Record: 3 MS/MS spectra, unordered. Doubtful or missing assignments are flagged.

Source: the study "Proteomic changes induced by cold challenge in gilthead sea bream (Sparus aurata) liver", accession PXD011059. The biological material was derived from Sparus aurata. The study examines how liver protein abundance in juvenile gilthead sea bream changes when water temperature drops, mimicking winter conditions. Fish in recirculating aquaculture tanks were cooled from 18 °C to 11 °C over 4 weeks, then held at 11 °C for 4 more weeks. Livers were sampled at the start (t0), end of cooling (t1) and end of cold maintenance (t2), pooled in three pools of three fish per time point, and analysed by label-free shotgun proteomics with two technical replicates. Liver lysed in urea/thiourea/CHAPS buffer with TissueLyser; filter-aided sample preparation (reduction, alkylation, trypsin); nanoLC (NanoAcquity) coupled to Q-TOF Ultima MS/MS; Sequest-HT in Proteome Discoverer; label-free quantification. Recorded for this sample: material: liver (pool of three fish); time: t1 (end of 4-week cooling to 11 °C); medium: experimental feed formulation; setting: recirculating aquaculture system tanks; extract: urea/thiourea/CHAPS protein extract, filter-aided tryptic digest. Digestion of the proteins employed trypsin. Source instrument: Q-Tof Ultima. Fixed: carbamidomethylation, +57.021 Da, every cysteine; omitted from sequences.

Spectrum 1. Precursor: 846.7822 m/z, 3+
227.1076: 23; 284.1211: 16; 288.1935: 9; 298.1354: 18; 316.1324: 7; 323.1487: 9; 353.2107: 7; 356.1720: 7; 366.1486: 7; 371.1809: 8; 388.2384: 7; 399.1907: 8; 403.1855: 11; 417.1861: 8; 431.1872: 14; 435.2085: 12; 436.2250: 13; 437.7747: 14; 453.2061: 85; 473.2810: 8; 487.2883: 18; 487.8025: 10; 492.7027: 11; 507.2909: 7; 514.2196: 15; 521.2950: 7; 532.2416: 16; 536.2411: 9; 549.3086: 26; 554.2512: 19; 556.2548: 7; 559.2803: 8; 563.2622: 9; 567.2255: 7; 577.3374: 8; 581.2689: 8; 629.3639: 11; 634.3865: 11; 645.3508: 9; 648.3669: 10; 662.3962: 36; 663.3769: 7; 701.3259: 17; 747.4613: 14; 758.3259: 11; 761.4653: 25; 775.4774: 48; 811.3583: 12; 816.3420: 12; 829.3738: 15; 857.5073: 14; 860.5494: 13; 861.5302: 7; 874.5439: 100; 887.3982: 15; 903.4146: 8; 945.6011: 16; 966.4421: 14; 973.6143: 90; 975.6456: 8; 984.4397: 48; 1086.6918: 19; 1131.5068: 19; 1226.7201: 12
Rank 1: ILAHNLIVVIASYFPADFTPEAH
Certainty: very high, 99%
Organism: Sparus aurata
Ions assigned:
y4++	227.1076
internal PAD	284.1211
internal PEA	298.1354
b7++	388.2384
internal FPAD	431.1872
internal LAHN	436.2250
b8++	437.7747
y4	453.2061
y5-H2O	536.2411
b5	549.3086
y5	554.2512
b6	662.3962
y6	701.3259
b7	775.4774
y7	816.3420
b8-NH3	857.5073
b8	874.5439
y8	887.3982
y9-H2O	966.4421
b9	973.6143
y9	984.4397
b10	1086.6918
y10	1131.5068

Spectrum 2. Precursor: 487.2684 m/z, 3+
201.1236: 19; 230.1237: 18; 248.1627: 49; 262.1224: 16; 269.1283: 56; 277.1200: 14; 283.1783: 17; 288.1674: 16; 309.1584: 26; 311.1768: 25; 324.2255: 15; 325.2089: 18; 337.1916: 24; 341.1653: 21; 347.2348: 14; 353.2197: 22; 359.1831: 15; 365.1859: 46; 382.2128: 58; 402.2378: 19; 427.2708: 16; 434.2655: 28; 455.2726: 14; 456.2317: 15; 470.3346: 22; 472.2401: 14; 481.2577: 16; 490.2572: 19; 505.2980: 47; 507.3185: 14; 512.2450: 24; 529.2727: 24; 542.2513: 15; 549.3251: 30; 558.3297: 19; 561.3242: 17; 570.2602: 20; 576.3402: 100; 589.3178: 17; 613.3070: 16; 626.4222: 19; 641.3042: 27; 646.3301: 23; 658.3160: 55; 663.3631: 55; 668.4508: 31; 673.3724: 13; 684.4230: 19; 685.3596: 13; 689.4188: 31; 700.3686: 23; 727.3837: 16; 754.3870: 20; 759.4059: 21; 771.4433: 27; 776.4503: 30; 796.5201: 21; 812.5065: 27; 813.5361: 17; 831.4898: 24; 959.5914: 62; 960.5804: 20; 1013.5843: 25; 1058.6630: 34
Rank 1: LGCPAALLNFNIR isolated at M+1
Certainty: moderate, 70%
Ions assigned:
prec-NH3+++	481.2577
y4	549.3251
b6	570.2602
y5-NH3	646.3301
y5	663.3631
y12++	673.3724
y6-NH3	759.4059
y6	776.4503
y8	960.5804

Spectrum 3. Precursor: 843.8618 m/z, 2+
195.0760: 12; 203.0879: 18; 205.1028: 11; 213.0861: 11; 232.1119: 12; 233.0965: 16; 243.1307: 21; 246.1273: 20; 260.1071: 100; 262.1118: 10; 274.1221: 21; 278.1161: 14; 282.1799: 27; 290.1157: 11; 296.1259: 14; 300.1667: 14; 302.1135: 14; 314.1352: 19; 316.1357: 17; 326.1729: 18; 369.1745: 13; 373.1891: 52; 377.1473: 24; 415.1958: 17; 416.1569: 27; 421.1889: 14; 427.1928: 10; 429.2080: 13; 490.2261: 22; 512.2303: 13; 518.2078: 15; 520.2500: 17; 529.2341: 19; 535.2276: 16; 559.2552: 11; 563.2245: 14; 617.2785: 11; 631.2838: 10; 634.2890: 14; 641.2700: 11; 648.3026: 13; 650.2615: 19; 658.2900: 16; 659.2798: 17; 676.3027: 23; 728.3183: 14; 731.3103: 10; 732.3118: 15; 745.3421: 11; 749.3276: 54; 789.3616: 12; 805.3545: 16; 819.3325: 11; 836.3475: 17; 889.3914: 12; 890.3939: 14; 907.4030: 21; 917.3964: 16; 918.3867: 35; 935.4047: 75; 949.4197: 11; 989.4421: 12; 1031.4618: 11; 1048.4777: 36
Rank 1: VCIFNDWLETTMAS
Certainty: moderate, 75%
Ions assigned:
a2	232.1119
b2	260.1071
y3-H2O	290.1157
b3	373.1891
internal FND	377.1473
internal DWL	415.1958
internal NDW	416.1569
internal CIF	421.1889
internal IFND	490.2261
b4	520.2500
internal CIFN	535.2276
internal FNDW	563.2245
b5-NH3	617.2785
b6-H2O	731.3103
b6-NH3	732.3118
b6	749.3276
b7-H2O	917.3964
b7-NH3	918.3867
b7	935.4047
b8-NH3	1031.4618
b8	1048.4777